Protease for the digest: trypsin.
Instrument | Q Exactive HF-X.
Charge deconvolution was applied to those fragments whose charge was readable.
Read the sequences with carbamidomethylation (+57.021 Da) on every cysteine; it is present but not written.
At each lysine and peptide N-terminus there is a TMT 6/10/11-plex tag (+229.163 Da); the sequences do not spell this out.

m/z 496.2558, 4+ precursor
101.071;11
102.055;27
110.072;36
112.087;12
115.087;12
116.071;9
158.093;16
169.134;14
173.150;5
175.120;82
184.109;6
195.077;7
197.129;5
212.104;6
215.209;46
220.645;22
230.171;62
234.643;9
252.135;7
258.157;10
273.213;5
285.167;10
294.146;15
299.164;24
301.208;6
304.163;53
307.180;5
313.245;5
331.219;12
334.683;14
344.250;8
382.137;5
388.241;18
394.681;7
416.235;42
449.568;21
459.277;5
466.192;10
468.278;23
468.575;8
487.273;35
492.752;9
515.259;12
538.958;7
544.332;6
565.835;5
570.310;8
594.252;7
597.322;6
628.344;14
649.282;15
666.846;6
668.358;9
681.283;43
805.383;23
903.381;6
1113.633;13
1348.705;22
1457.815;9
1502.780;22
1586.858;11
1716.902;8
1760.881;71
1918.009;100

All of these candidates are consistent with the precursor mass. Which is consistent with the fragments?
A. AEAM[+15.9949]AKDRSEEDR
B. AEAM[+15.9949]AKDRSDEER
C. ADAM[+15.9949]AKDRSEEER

C, which is ADAM[+15.9949]AKDRSEEER. Matched b and y ion counts: 2 for A, 3 for B and 8 for C.

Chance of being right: 99%
Fragment annotation: 175.120 [y1], 230.171 [whole tag], 304.163 [y2], 416.235 [b2], 487.273 [b3], 102.055 [immonium E], 805.383 [y6], 1348.705 [y9], 1502.780 [y11-CH4SO], 388.241 [a2], 158.093 [y1-NH3], 649.282 [y5], 1113.633 [b7-CH4SO], 112.087 [immonium R-NH3], 570.310 [b4-CH4SO], 394.681 [y6-NH3(2+)], 903.381 [y7-NH3], 301.208 [b1], 544.332 [internal-AKD], 459.277 [a3], 273.213 [a1]